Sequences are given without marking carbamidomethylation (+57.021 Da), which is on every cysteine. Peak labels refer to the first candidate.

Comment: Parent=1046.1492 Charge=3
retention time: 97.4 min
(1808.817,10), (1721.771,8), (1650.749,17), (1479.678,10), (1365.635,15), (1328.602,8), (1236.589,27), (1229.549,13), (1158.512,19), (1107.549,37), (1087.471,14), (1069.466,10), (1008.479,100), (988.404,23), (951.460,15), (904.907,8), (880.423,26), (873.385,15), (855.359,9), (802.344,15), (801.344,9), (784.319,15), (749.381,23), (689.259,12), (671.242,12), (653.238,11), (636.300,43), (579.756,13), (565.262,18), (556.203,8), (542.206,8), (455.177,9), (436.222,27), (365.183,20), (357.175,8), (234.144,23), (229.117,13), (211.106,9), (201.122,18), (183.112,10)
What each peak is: none
Leading candidate: not identified

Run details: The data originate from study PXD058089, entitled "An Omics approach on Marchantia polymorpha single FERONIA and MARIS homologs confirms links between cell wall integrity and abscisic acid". organism=Marchantia polymorpha. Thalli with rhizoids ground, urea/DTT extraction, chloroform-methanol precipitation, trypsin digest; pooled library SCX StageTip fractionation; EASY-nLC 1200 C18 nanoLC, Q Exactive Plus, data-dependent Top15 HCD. Experimental condition: run type: fraction series; material: thallus with rhizoids; pooled conditions: Tak-1, Tak-2, Mpfer-1, Mpmri-1; extract: strong cation exchange fractionation; fraction: SCX fraction 5. Enzymatic digestion was performed using trypsin. How were the spectra acquired? On Q Exactive Plus, using HCD.